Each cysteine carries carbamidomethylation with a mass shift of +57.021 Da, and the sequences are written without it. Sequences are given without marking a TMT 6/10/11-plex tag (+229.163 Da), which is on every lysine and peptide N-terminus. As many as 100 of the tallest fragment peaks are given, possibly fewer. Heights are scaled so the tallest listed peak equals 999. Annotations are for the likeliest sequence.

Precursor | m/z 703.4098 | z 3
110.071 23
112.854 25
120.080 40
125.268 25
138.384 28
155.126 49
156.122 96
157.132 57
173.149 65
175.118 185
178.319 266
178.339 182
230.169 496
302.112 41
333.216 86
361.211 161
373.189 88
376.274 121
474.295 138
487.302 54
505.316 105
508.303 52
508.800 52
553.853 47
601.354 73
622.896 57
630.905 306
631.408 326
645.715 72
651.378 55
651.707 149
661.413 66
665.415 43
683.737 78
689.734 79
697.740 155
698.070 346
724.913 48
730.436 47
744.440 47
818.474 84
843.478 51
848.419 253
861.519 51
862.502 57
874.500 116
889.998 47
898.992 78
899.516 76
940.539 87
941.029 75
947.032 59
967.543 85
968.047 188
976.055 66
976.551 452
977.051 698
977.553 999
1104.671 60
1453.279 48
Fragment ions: 175.118 -> y1 +R; 661.413 -> y3 +KE; 630.905 -> y6(2+) +KLE; 874.500 -> y10(2+); 361.211 -> b1 +M; 474.295 -> b2 +I; 848.419 -> b5 +MQD; 967.543 -> b10(2+); 651.378 -> b7-NH3(2+); 333.216 -> a1; 697.740 -> precursor-NH3(3+); 230.169 -> tag ion; 631.408 -> y6(2+) isotope; 698.070 -> precursor-NH3(3+) isotope; 968.047 -> b10(2+) isotope
Ranking: {"MIMQDKLEKER": "highly likely"}
Error: -1.2 ppm
Share of listed intensity explained: 37%
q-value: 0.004
Precursor neutral mass: 2107.208 Da

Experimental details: Taxonomy: Homo sapiens. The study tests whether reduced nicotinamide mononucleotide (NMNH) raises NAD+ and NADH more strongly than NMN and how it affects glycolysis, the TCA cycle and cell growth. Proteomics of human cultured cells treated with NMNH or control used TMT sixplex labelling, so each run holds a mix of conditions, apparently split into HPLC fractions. Sample conditions: material: cultured cells. Proteins were digested with trypsin. MS instrument: Orbitrap Fusion Lumos | fragmentation: HCD.